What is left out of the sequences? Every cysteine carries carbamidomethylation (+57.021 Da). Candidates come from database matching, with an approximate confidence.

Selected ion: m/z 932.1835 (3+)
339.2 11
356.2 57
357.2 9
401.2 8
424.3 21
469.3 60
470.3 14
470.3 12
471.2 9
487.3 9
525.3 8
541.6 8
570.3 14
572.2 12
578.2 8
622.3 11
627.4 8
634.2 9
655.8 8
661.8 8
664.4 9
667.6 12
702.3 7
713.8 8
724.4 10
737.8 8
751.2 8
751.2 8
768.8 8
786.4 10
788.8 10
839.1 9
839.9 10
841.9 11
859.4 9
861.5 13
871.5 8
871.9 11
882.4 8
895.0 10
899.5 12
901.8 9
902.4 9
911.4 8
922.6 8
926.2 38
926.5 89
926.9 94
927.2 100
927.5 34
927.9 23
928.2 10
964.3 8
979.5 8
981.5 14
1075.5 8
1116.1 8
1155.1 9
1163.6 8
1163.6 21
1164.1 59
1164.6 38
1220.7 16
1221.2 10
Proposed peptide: PVIRSNINGKQCGRLKNPKLMNRT (uncertain, 60%); or QNIIPASTGAAKAVGKVIPELNGKLTGM(+15.99) (outside chance, 20%)
Neutral mass: 2793.529 Da
Assignments, taking the likeliest candidate: 634.2 [y5]; 859.4 [y7]; 487.3 [y8^2+]; 922.6 [y15^2+]; 911.4 [b16^2+]; 525.3 [a5]; 926.5 [parent-18^3+]

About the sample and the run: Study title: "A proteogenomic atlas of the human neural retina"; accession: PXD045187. Origin (species): Homo sapiens. Peptides were produced with chymotrypsin as the protease. Note that the instrument was timsTOF Pro 2. Fragment tolerance: 0.5 m/z.